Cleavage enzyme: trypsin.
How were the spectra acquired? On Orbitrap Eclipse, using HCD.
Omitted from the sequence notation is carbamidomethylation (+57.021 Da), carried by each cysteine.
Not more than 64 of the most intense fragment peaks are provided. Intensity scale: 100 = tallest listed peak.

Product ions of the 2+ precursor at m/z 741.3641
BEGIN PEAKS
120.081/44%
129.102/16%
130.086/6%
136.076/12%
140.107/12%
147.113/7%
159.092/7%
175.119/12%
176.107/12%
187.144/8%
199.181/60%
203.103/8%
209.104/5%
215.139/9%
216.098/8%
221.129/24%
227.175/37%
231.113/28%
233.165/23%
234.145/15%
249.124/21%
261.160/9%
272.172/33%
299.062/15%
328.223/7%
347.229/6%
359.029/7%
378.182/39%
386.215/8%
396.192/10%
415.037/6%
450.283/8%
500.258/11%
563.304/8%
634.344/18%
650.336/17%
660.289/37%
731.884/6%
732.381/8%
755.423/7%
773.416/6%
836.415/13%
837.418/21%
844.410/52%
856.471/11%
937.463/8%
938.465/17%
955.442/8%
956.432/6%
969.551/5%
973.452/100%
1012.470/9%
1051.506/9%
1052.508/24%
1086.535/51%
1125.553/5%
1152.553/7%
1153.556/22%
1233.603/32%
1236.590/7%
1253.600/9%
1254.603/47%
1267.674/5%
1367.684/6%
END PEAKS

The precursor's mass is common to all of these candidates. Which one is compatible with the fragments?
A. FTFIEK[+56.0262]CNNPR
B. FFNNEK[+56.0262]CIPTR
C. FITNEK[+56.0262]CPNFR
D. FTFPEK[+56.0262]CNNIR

Choice A, FTFIEK[+56.0262]CNNPR. The counts of b and y ions that match are 11 for A, 1 for B, 2 for C and 5 for D.

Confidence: high, 90%
Fragment ions: 175.119 y1, 272.172 y2, 386.215 y3, 500.258 y4, 660.289 y5, 844.410 y6, 973.452 y7, 1086.535 y8, 1233.603 y9, 249.124 b2, 396.192 b3, 955.442 y7-H2O, 956.432 y7-NH3, 231.113 b2-H2O, 378.182 b3-H2O, 221.129 a2, 233.165 internal FI-CO, 261.160 internal FI, 120.081 imm. F